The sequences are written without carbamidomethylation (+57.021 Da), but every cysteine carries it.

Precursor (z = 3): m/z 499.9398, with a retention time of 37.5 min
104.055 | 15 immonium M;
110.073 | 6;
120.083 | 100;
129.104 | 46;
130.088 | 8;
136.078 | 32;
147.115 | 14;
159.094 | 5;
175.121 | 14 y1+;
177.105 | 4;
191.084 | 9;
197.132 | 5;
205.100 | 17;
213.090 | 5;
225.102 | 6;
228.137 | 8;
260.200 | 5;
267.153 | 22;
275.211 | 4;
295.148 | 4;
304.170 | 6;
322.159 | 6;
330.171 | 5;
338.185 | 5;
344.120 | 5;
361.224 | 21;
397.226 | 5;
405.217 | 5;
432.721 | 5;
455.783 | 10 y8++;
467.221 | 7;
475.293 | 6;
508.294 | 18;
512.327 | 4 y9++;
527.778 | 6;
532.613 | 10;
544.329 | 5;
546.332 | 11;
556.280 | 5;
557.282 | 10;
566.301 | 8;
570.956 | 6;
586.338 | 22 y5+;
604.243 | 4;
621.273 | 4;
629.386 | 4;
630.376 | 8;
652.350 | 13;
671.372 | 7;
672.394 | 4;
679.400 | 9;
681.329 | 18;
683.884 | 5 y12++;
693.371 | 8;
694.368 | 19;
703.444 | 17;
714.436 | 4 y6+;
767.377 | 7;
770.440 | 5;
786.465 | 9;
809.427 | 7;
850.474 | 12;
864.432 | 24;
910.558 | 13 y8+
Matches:
1. MNNDLPVKPLNSR (confidence 90%)
Modified residues: none; Calculated monoisotopic mass: 1496.7769 Da; Precursor mass error: +13.8 ppm; Share of listed intensity explained: 12%; Backbone bonds with an ion: 6 of 12; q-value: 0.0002; Protein match: ATP-dependent helicase/nuclease subunit A (addA, A0A7Z8G4J8); Residues: 1-13; Species: Carnobacterium divergens; Precursor neutral mass: 1496.798 Da; Order not fixed by the main ion series: N2-D4, P6-V7, P9-S12
Apparently also in the isolation window: FGVM[Oxidation]ASQLK (2+, m/z 498.77): 147.115 y1+, 205.100 b2+, 260.200 y2+, 304.170 b3+, 475.293 y4+, 546.332 y5+, 693.371 y6+

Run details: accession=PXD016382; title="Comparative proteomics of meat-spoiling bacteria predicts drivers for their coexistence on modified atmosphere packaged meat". Recorded for this sample: material: bacterial cells; medium: meat simulation medium; time: exponential growth phase. Protein cleavage by trypsin. Mass spectrometer Q Exactive HF-X, fragmentation HCD.